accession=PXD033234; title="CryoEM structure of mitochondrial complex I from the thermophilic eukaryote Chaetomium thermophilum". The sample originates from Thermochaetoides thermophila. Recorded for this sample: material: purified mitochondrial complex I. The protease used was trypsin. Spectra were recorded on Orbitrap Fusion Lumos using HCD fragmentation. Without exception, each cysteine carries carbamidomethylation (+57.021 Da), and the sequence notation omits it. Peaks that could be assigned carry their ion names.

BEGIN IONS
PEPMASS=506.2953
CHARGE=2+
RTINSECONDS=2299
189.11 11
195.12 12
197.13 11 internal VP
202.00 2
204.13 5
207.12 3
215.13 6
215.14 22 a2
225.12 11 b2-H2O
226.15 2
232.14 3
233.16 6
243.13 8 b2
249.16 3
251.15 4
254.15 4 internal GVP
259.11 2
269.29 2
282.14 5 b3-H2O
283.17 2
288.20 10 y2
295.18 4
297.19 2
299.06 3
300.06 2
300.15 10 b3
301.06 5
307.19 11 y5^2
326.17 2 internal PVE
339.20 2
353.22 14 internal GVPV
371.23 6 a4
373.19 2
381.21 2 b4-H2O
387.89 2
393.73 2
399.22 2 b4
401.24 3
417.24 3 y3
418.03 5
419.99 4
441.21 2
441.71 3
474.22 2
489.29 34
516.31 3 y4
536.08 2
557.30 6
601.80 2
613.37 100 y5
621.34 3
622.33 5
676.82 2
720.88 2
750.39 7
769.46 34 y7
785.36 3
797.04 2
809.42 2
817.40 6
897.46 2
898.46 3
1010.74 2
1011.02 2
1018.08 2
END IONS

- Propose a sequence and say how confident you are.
  EIGVPVELR
How sure: 99%
Alternative assignments: none in contention